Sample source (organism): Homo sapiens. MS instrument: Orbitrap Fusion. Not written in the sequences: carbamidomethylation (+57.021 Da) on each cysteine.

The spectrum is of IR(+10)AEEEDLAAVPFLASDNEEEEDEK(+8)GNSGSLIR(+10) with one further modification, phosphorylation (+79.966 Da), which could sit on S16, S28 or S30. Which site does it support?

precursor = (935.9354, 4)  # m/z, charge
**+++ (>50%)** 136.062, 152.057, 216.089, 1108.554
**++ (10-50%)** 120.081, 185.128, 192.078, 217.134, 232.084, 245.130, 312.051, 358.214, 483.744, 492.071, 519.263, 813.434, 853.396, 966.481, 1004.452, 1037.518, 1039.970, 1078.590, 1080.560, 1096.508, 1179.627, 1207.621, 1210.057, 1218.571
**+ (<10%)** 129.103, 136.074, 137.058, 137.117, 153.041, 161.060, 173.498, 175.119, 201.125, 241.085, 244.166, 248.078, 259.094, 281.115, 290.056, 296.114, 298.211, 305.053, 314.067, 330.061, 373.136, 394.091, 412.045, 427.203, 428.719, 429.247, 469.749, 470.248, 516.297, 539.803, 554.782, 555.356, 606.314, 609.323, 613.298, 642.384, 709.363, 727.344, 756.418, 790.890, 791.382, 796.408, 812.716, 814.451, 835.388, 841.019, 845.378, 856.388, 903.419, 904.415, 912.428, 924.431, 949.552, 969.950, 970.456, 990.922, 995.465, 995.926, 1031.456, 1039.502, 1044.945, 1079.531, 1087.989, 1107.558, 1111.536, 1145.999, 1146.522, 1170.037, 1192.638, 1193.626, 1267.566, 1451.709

Site: S16. Peptide: IR(+10)AEEEDLAAVPFLAS(ph)DNEEEEDEK(+8)GNSGSLIR(+10). What is seen for y8 at 813.434, y16^2+ at 912.428 and y10 at 1078.590 fits S16 and does not fit S28. The fragment evidence, y8 at 813.434, y16^2+ at 912.428 and y10 at 1078.590, agrees with S16 but not with S30.

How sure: 99%
Identified fragments:
- Imm-F, 120.08
- y1, 185.13
- internal SL, 201.13
- internal PF-28, 217.13
- internal EE-18, 241.09
- internal PF, 245.13
- internal EE, 259.09
- y2, 298.21
- internal PFL, 358.21
- internal NEE, 373.14
- b7^2+, 427.20
- internal PFLA, 429.25
- b8^2+, 483.74
- b9^2+, 519.26
- y10^2+, 539.80
- b10^2+, 554.78
- y5, 555.36
- b5, 609.32
- y6, 642.38
- y7, 756.42
- y14^2+, 790.89
- y14^2+ iso1, 791.38
- y8-17, 796.41
- y8, 813.43
- y8 iso1, 814.45
- b7-18, 835.39
- y22^3+, 845.38
- b7, 853.40
- y16-18^2+, 903.42
- y16^2+, 912.43
- y9, 949.55
- b8, 966.48
- y17^2+, 969.95
- y17^2+ iso1, 970.46
- y18-98^2+, 1004.45
- b9, 1037.52
- y19-98^2+, 1039.97
- y18-17^2+, 1044.95
- y10, 1078.59
- a10, 1080.56
- b20-98^2+, 1096.51
- b10, 1108.55
- y21-98^2+, 1170.04
- a11, 1179.63
- y11, 1193.63
- b11, 1207.62
- b21^2+, 1210.06
- y22-98^2+, 1218.57
- y22^2+, 1267.57